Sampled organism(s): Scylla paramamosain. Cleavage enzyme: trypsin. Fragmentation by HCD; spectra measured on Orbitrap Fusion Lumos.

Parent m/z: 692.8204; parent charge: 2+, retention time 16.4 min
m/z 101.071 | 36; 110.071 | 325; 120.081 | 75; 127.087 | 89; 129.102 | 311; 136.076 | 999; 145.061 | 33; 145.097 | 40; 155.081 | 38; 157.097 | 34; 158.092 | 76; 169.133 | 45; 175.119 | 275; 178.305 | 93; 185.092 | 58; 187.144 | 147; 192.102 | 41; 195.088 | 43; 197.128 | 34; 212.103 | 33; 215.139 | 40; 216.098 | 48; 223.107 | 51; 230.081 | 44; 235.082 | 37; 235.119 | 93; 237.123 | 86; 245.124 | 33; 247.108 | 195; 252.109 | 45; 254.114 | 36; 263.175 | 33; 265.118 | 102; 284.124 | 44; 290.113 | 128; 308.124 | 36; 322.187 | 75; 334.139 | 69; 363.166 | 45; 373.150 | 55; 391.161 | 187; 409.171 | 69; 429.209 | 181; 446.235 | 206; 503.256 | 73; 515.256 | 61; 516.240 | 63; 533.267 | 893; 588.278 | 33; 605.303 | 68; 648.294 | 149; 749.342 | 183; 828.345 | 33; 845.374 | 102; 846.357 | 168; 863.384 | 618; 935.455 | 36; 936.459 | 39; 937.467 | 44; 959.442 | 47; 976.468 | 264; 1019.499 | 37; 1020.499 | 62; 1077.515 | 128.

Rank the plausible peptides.
GSYTINTDSPSSR (0.99)

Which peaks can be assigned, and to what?
136.076 is imm Y | 533.267 is y5 | 863.384 is y8 | 175.119 is y1 | 976.468 is y9 | 446.235 is y4 | 247.108 is int YT-H2O | 391.161 is b4-H2O | 749.342 is y7 | 429.209 is y4-NH3 | 846.357 is y8-NH3 | 648.294 is y6 | 187.144 is int TI-CO | 1077.515 is y10 | 290.113 is b3-H2O | 265.118 is int YT | 845.374 is y8-H2O | 237.123 is int YT-CO | 158.092 is y1-NH3 | 409.171 is b4 | 516.240 is y5-NH3 | 515.256 is y5-H2O | 185.092 is int SP | 216.098 is int NT | 959.442 is y9-NH3 | 215.139 is int TI | 308.124 is b3 | 157.097 is int SP-CO | 197.128 is int TI-H2O | 145.061 is b2 | 245.124 is y2-NH3

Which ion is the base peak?
Ion: imm Y. m/z: 136.076. Corresponds to the immonium ion of tyrosine.

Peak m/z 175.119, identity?
m/z 175.119 is y1: the last residue (R), charge 1+.